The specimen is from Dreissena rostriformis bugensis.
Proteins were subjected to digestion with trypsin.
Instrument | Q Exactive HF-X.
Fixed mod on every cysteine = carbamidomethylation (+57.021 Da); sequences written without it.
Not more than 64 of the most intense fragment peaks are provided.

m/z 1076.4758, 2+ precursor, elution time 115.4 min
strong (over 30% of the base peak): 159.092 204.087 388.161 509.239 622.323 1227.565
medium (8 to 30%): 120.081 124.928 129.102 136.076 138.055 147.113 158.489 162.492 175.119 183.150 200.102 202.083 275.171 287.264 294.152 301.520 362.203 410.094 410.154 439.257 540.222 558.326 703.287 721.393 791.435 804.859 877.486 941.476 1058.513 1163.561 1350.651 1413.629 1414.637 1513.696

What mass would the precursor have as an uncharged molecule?
First m/z − 1.00728, then × 2: 2150.937 Da.

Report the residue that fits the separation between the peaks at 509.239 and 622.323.
Subtraction gives 113.084, which matches the residue mass of leucine or isoleucine (L/I) (113.084).

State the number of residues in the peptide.
It contains 18 residues.

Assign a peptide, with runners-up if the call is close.
1) NSWSTYWGNDGYVLM[Oxidation]SQK - 99%

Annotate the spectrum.
y1 at 147.113 | y2 at 275.171 | y3 at 362.203 | y4 at 509.239 | y5 at 622.323 | y6 at 721.393 | y8 at 941.476 | y11 at 1227.565 | b2 at 202.083 | b3 at 388.161 | y1-H2O at 129.102 | y5-CH4SO at 558.326 | y11-CH4SO at 1163.561 | imm(Y) at 136.076 | imm(W) at 159.092

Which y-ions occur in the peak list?
y1, y2, y3, y4, y5, y6, y8 and y11.

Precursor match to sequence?
Theoretical m/z = 1076.4757, thus error = +0.1 ppm.

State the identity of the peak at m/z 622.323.
m/z: 622.323 | Ion: y5 | Description: the last 5 residues (LMSQK), charge 1+